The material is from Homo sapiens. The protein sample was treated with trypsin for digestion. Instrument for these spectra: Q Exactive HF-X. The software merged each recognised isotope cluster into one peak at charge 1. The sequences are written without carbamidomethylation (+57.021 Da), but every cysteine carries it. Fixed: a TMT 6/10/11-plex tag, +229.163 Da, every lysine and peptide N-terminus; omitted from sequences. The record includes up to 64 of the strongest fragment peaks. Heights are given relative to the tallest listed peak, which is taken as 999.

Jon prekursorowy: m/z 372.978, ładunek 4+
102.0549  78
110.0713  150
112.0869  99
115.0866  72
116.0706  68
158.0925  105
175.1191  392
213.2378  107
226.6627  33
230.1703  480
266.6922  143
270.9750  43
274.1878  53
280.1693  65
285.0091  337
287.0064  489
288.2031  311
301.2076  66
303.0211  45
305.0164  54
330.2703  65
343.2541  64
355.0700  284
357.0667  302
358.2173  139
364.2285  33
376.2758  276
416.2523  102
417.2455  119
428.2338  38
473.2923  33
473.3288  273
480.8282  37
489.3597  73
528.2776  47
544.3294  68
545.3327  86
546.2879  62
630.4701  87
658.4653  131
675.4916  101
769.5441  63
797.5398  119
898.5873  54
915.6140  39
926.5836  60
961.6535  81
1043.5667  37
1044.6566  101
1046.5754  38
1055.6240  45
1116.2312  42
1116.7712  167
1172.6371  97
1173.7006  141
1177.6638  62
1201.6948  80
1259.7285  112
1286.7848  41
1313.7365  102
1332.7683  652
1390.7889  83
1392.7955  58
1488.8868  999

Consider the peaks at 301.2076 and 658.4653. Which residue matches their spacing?
For a gap of 357.2577, the match is lysine (K) with a TMT 6/10/11-plex tag, with residue mass 357.2579.

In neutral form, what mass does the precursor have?
M = (m/z − 1.00728) × 4 = 1487.883 Da.

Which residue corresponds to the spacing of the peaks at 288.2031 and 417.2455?
A residue mass of 129.0426, that of glutamate (E), matches the observed gap of 129.0424.

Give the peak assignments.
1488.89 prec, 230.17 intact tag, 175.12 y1, 288.20 y2, 1173.70 a6, 658.47 b2, 797.54 b3-NH3, 417.25 y3, 158.09 y1-NH3, 112.09 Imm-R-NH3, 630.47 a2, 1201.69 b6, 102.05 Imm-E, 301.21 b1, 546.29 y4, 926.58 b4-NH3, 528.28 y4-H2O, 1055.62 b5-NH3

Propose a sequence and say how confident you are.
1. AKREEELR (99%)

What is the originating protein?
Eukaryotic translation initiation factor 3 subunit A (EIF3A, Q14152), residues 835 to 842.

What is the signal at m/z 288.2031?
The peak at m/z 288.2031 comes from y2, that is, the last 2 residues (LR), charge 1+.

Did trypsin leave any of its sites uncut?
2 left uncut: after K2 and R3.